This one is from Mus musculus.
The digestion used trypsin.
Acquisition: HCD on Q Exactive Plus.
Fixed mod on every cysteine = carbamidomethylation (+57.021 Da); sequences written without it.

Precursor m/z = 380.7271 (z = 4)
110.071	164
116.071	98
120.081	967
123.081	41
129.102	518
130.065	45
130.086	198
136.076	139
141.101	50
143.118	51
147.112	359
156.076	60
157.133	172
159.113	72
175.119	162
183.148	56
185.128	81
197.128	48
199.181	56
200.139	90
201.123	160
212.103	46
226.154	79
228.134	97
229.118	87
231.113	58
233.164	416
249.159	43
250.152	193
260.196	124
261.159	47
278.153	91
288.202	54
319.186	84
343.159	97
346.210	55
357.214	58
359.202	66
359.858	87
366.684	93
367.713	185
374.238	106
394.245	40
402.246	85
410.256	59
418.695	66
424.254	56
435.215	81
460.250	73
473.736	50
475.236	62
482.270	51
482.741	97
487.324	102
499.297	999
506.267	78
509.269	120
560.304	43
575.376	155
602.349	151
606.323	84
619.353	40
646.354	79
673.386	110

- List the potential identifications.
  KPPAKDPLADLNIK [99%]

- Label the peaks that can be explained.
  {"y1-H2O": 129.102, "y1-NH3": 130.086, "y1": 147.112, "b2": 226.154, "y2": 260.196, "b6(2+)": 319.186, "internal-DLN": 343.159, "y3-NH3": 357.214, "b7-NH3(2+)": 359.202, "b7(2+)": 367.713, "y3": 374.238, "b4": 394.245, "b8(2+)": 424.254, "y4": 487.324, "internal-PPAKD": 509.269, "y5": 602.349, "internal-PPAKDP": 606.323, "b6-H2O": 619.353, "y6": 673.386}